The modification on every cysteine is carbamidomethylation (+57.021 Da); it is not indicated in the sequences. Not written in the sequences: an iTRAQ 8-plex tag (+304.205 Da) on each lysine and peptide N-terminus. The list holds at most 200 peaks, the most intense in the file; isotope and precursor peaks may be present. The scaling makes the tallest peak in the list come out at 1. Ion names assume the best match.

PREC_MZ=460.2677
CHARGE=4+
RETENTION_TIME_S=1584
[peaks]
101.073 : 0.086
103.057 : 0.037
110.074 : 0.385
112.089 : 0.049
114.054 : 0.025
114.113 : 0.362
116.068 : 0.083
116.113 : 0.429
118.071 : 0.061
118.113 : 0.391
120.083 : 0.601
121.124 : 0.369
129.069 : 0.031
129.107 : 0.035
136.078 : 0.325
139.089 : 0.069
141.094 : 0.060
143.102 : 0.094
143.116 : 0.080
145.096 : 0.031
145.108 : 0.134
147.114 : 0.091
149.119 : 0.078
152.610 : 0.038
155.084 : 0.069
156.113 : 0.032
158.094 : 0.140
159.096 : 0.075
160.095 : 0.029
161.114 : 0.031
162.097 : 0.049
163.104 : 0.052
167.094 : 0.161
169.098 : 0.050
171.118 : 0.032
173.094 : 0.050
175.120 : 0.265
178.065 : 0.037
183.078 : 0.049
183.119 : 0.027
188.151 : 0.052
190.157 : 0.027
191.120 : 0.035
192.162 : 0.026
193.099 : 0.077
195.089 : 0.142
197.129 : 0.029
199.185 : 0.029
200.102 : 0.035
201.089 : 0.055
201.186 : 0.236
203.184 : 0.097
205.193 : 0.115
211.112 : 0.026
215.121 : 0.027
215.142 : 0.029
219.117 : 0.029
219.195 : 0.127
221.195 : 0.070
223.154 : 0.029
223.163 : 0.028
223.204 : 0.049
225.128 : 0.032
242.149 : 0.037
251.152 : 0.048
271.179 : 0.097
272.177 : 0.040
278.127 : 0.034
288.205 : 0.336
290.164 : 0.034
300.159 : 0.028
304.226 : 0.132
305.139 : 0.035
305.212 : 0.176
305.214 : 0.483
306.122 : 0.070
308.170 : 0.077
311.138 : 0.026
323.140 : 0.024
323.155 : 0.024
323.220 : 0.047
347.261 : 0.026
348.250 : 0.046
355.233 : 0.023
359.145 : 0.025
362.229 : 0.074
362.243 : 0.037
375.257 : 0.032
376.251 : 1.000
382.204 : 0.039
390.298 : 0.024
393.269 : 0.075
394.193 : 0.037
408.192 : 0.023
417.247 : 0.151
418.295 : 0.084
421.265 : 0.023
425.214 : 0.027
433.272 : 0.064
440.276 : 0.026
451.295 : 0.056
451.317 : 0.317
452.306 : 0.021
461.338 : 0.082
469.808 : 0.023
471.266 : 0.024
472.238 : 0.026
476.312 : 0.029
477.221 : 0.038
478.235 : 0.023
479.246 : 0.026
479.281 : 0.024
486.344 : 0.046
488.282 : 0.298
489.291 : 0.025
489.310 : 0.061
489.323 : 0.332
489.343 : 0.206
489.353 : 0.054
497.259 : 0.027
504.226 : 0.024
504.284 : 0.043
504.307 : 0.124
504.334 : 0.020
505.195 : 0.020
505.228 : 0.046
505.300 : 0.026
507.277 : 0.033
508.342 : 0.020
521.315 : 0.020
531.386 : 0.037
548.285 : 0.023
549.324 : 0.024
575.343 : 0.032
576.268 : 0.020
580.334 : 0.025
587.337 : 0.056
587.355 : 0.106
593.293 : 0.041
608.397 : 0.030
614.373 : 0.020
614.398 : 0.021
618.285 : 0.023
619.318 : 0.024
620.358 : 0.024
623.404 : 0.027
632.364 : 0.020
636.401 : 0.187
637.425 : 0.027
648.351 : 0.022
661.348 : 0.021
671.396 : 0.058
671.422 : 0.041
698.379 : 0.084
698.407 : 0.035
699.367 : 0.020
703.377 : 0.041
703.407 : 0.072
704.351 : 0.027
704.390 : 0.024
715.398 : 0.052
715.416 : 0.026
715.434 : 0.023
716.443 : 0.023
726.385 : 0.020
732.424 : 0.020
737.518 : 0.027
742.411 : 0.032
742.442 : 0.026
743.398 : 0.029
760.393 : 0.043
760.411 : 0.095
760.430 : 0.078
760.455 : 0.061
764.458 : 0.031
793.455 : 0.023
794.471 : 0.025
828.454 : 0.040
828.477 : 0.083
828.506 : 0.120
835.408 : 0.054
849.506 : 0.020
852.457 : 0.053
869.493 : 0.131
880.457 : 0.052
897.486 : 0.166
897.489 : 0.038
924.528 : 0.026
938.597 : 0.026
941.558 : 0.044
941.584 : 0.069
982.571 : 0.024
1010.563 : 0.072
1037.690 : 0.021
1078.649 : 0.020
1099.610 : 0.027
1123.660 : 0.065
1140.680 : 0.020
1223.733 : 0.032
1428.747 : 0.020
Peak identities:
m/z 110.074: immonium H
m/z 114.113: reporter ion
m/z 116.113: reporter ion
m/z 118.113: reporter ion
m/z 158.094: y1-NH3
m/z 175.120: y1
m/z 271.179: y2-NH3
m/z 288.205: y2
m/z 300.159: internal-VAE
m/z 305.214: tag ion
m/z 355.233: internal-LLQ
m/z 376.251: b1
m/z 417.247: y3
m/z 471.266: y4-NH3
m/z 476.312: a2
m/z 488.282: y4
m/z 504.307: b2
m/z 575.343: b3
m/z 587.355: y5
m/z 632.364: y11++
m/z 698.379: y6-NH3
m/z 703.407: b4
m/z 715.416: y6
m/z 742.411: b5-H2O
m/z 743.398: b5-NH3
m/z 760.430: b5
m/z 828.506: y7
m/z 869.493: a6
m/z 880.457: b6-NH3
m/z 897.486: b6
m/z 941.584: y8
m/z 1010.563: b7
m/z 1078.649: y9
m/z 1123.660: b8
Proposed sequence: AQAQGHLLQVAELR
Assignment confidence: 99%
Not ruled out: nothing close
Precursor error: -3.3 ppm; Explained intensity: 38%; Cleavages seen: 13 of 13; Protein match: Aldehyde dehydrogenase domain-containing protein (ALDH16A1, A0ABI7Z6V8); Organism: Felis catus; Neutral mass: 1837.042 Da; Order taken from the database: none

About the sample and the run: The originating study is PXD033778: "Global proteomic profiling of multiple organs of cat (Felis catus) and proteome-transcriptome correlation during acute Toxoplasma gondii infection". Taxonomy: Felis catus. Recorded for this sample: time: 7 days post-infection. Digest: trypsin. Which instrument? TripleTOF 5600.